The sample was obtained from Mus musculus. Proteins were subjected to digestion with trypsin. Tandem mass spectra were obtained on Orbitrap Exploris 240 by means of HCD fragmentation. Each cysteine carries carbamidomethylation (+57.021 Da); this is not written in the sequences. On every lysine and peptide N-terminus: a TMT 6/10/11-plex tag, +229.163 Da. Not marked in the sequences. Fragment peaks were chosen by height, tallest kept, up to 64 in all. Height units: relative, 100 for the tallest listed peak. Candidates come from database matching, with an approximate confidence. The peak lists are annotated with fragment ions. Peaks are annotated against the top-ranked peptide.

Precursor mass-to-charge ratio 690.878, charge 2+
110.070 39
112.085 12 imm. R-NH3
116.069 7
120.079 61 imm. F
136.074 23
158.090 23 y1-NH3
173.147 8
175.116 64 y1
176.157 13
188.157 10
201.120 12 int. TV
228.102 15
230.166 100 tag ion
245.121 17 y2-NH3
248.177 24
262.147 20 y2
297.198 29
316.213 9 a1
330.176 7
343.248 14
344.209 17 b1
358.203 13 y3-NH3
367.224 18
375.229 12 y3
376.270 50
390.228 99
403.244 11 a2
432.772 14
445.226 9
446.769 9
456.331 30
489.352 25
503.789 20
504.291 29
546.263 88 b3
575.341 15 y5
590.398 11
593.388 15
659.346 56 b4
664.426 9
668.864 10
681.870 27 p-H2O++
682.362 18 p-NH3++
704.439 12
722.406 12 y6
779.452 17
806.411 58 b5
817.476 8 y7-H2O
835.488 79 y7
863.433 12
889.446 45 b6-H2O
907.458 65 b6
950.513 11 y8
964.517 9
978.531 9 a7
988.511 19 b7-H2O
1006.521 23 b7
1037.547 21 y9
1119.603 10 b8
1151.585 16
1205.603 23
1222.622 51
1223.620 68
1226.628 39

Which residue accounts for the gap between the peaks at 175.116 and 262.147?
A residue mass of 87.032, that of serine (S), matches the observed gap of 87.031.

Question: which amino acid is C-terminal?
Residue: arginine (R).

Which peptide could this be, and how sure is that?
* NSDLFTVLSR (prob. 99%)

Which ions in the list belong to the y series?
y1, y2, y3, y5, y6, y7, y8 and y9.

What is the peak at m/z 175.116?
At m/z 175.116: y1, corresponding to the last residue (R), charge 1+.

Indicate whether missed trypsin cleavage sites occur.
No.

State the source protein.
Protein furry homolog (Fry, E9Q8I9), residues 1928 to 1937.